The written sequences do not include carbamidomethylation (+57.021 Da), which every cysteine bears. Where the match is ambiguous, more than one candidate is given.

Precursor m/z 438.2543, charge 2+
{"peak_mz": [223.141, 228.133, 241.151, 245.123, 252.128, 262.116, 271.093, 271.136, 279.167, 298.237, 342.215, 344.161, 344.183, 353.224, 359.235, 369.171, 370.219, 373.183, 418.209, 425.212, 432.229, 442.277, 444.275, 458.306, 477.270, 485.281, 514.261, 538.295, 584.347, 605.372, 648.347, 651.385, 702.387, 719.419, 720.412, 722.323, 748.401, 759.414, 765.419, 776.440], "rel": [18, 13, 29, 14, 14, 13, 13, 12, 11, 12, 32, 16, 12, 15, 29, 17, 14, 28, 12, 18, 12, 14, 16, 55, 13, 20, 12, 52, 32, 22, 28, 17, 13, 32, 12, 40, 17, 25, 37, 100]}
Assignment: VGNFVALR
How sure: 0.99
Other contenders: -
Chemical formula: C40H66N12O10; Monoisotopic mass: 874.5025 Da; Error: -9.6 ppm; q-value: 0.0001; Source protein: Integrin alpha-D (Itgad, Q3V0T4); Residues: 324-331; Species: Mus musculus; Neutral mass: 874.494 Da; Order taken from the database: A6-R8
Marked peaks: b(3) at 271.14, y(3)-NH3 at 342.22, y(3) at 359.24, b(4) at 418.21, y(4) at 458.31, y(5) at 605.37, y(6)-NH3 at 702.39, y(6) at 719.42, y(7)-NH3 at 759.41, y(7) at 776.44

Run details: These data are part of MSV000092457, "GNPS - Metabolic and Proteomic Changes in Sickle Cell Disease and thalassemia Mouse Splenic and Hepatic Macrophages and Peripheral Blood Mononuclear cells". Sample origin: Mus musculus. Sample conditions: material: spleen macrophages; health: beta-thalassemia; genotype: Hbbth3/+ (heterozygous beta1/beta2 globin deletion). Cleaved with trypsin. Acquired on timsTOF Pro 2.